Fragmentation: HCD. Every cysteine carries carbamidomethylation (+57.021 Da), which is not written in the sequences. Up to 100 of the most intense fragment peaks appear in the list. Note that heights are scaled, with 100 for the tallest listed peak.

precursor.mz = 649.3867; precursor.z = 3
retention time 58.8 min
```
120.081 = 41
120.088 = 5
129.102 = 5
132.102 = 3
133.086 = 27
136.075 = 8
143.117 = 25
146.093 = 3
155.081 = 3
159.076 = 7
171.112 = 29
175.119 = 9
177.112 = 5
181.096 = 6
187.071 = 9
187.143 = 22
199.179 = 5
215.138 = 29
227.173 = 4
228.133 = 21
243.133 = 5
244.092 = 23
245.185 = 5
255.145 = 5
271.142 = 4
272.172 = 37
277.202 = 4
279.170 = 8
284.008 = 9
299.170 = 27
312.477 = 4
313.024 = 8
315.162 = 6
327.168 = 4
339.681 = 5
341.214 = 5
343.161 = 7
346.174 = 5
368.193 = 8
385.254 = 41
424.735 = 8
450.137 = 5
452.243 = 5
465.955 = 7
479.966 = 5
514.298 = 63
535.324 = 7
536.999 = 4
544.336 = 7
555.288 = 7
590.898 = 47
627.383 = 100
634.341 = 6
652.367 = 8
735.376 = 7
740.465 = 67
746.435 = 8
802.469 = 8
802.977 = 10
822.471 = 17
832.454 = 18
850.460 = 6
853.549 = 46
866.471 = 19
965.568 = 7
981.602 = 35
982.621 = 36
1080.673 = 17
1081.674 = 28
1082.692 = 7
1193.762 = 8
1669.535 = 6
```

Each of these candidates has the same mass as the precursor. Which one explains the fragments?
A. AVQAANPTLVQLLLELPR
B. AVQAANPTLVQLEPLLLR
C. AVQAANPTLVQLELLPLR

Select A (AVQAANPTLVQLLLELPR). Series b and y, matched ions: 14 for A, 10 for B and 11 for C.

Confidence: 0.99
Ions assigned: 175.119 y1, 272.172 y2, 385.254 y3, 514.298 y4, 627.383 y5, 740.465 y6, 853.549 y7, 981.602 y8, 1080.673 y9, 1193.762 y10, 171.112 b2, 299.170 b3, 555.288 b6, 866.471 b9, 255.145 y2-NH3, 735.376 b8-H2O, 143.117 a2, 187.143 TL-CO internal, 199.179 LL-CO internal, 215.138 TL internal, 227.173 LL internal, 228.133 VQ internal, 243.133 LE internal